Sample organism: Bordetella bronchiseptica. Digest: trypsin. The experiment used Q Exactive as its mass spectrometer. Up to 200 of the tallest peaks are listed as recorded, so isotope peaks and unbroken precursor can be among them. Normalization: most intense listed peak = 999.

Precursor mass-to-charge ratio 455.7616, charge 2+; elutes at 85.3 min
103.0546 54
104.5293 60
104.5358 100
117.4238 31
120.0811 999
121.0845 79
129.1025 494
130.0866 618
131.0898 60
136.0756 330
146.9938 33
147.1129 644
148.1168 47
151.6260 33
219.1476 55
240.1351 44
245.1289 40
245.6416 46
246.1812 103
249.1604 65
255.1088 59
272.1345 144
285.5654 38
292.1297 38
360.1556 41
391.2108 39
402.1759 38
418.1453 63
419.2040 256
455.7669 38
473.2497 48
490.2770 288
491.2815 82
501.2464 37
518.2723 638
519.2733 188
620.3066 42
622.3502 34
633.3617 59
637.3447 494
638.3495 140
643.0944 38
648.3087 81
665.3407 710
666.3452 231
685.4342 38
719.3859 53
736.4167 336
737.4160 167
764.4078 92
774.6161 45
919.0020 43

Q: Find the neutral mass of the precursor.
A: By the relation M = (m/z − 1.00728) × 2, M is 909.509 Da.

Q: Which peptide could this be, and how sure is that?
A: RDFVFVK [0.99]

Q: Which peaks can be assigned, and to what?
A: 120.0811 is imm F, 121.0845 is imm F iso1, 129.1025 is y1-H2O, 130.0866 is y1-NH3, 131.0898 is y1-NH3 iso1, 147.1129 is y1, 148.1168 is y1 iso1, 246.1812 is y2, 255.1088 is b2-NH3, 272.1345 is b2, 391.2108 is a3, 402.1759 is b3-NH3, 419.2040 is b3, 490.2770 is a4, 491.2815 is a4 iso1, 501.2464 is b4-NH3, 518.2723 is b4, 519.2733 is b4 iso1, 637.3447 is a5, 638.3495 is a5 iso1, 648.3087 is b5-NH3, 665.3407 is b5, 666.3452 is b5 iso1, 736.4167 is a6, 737.4160 is a6 iso1, 764.4078 is b6

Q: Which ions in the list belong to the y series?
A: y1 and y2.

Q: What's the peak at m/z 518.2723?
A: m/z 518.2723 is due to b4, that is, the first 4 residues (RDFV), charge 1+.

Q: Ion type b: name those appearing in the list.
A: b2, b3, b4, b5 and b6.

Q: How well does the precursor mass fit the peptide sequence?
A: Taking 455.7609 as the calculated m/z, the error equals +1.5 ppm.